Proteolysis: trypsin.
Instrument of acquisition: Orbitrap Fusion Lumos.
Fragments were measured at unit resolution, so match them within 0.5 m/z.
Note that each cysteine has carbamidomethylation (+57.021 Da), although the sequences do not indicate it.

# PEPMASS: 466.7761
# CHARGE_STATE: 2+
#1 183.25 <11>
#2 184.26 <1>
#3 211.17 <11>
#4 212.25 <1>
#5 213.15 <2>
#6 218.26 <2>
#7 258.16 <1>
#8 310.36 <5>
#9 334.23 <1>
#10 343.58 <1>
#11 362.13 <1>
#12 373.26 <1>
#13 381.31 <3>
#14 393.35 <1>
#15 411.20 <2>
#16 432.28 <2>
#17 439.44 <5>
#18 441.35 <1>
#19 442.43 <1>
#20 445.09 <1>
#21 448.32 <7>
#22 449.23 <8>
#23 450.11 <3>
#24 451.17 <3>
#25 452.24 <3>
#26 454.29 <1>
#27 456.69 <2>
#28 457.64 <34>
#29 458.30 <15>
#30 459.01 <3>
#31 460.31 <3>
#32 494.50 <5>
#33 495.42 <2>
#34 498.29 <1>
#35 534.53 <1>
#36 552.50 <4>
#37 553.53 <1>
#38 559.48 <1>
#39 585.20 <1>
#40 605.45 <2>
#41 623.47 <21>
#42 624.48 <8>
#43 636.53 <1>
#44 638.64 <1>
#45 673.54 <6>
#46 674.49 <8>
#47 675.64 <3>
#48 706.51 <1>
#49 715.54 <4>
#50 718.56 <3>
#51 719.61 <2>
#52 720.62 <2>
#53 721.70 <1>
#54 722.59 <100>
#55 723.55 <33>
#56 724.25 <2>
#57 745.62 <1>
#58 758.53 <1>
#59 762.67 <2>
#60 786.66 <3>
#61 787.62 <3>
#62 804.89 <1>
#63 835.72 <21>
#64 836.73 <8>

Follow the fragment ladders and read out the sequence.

Neutral precursor mass: 931.538 Da, from m/z 466.7761 at charge 2+.

y-ion ladder, read starting at the C-terminus, from H2O plus a proton (19.018):
y? 381.31: +362.29 = a gap that this step does not resolve
y? 494.50: +113.19 = L/I
y? 623.47: +128.97 = E
y? 722.59: +99.12 = V
y? 835.72: +113.13 = L/I
The gap from the last y ion to the whole peptide (MH+) is 96.82, which corresponds to P

We read the b series from the N-terminus, starting from a proton (1.007):
b2 211.17: +210.16 = a gap that could be L/I + P
b3 310.36: +99.19 = V
b4 439.44: +129.08 = E
b5 552.50: +113.06 = L/I
b6 715.54: +163.04 = Y
b7 786.66: +71.12 = A
From the final b ion to the whole peptide (MH+ minus water): 127.87 = K/Q

Record: peptide PLVELYAK, matched; mass 931.538 Da, calculated. Note that the steps do not separate L from I or K from Q.

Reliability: 99%
Interpreted peaks: 183.25 is a2, 211.17 is b2, 310.36 is b3, 381.31 is y3, 439.44 is b4, 457.64 is precursor-H2O^2, 494.50 is y4, 495.42 is y4 iso1, 552.50 is b5, 553.53 is b5 iso1, 623.47 is y5, 624.48 is y5 iso1, 715.54 is b6, 722.59 is y6, 723.55 is y6 iso1, 786.66 is b7, 835.72 is y7, 836.73 is y7 iso1